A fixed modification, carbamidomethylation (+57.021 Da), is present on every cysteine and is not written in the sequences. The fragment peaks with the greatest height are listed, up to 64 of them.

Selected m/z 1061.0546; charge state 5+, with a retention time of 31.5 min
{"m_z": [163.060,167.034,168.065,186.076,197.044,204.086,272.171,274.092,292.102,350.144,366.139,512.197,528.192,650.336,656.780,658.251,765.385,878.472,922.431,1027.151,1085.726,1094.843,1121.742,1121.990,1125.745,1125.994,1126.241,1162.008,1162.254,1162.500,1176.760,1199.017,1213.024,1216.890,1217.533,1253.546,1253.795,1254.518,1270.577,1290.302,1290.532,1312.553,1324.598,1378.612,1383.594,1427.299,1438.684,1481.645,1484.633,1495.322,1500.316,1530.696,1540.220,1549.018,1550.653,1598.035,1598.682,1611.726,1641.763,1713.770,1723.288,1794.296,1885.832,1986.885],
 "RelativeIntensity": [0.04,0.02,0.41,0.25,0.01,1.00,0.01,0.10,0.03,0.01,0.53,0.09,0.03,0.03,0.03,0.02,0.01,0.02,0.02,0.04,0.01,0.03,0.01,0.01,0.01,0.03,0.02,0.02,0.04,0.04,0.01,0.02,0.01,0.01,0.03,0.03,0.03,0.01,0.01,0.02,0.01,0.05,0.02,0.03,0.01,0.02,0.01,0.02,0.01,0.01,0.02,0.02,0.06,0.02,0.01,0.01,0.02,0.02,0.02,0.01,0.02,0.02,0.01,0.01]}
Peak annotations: 650.336: y6, 1312.553: y12, 656.780: y12²⁺, 1383.594: y13 +A, 1484.633: y14 +T, 765.385: b8, 878.472: b9 +I, 168.065: HexNAc-2H2O, 186.076: HexNAc-H2O, 204.086: HexNAc, 274.092: NeuAc-H2O, 292.102: NeuAc, 366.139: HexHexNAc, 512.197: HexHexNAcFuc, 528.192: Hex2HexNAc, 1027.151: Y1³⁺, 1094.843: Y2³⁺, 1438.684: Y0²⁺, 1540.220: Y1²⁺, 1641.763: Y2²⁺
Rank 1: AEIHGGSLIN(HexNAc5Hex6Fuc1NeuAc1)LTWTAPGDDYDHGTAHK - fairly confident, 90%
Mods: an N-glycan of composition HexNAc5Hex6Fuc1NeuAc1 on N10; Chemical formula: C219H338N42O109; Theoretical neutral mass: 5300.2197 Da; Precursor mass error: +3.2 ppm; Backbone bonds with an ion: 6 of 26; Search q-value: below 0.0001; Order taken from the database: A1-L8, N10-W13, P16-D21, H22-K27

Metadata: Proteolytic enzyme: trypsin. The method of fragmentation was HCD.